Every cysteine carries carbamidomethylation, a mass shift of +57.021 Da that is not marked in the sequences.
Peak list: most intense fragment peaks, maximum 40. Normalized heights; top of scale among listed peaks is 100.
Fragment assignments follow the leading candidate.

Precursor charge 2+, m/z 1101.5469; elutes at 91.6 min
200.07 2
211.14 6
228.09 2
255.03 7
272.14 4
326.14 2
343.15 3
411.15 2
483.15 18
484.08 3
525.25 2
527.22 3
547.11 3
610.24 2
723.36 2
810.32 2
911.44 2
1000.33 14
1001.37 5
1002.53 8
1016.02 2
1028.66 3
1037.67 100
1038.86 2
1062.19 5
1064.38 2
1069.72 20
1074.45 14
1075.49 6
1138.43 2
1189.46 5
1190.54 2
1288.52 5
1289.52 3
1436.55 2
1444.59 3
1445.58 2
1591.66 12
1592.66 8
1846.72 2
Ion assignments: 255.03 y2-17; 211.14 b2-17; 272.14 y2; 547.11 b5; 527.22 y5; 343.15 y3; 326.14 y3-17; 200.07 a2; 228.09 b2; 1138.43 y10; 723.36 a7; 1064.38 b10
Proposed sequence: ARM[Oxidation]GDFGVVDYTSLM[Oxidation]ALAPR
Reliability: 0.90
Modifications: oxidation on M3 and oxidation on M15
Elemental formula: C95H152N26O30S2
Calculated mass: 2201.0609 Da
Bond coverage: 6 of 19
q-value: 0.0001
Stretches of unproven order: A1-R2, M3-D5, F6-D10, Y11-M15, A16-L17, P19-R20

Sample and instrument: Species listed for the study: Vibrio cholerae O1 biovar El Tor str. N16961 and Vibrio phage ICP1_2006_E. Recorded for this sample: strain: ICP1_2006_Dha_E deltaCRISPR deltacas2-3; material: purified ICP1 virions; genotype: PLE-negative host; treatment: infection with ICP1_2006_Dha_E deltaCRISPR deltacas2-3 at MOI 2.5. The proteins had been digested by trypsin. The instrument in this experiment was Orbitrap Fusion Lumos; ions were fragmented by HCD. Fragments were measured at unit resolution, so match them within 0.5 m/z.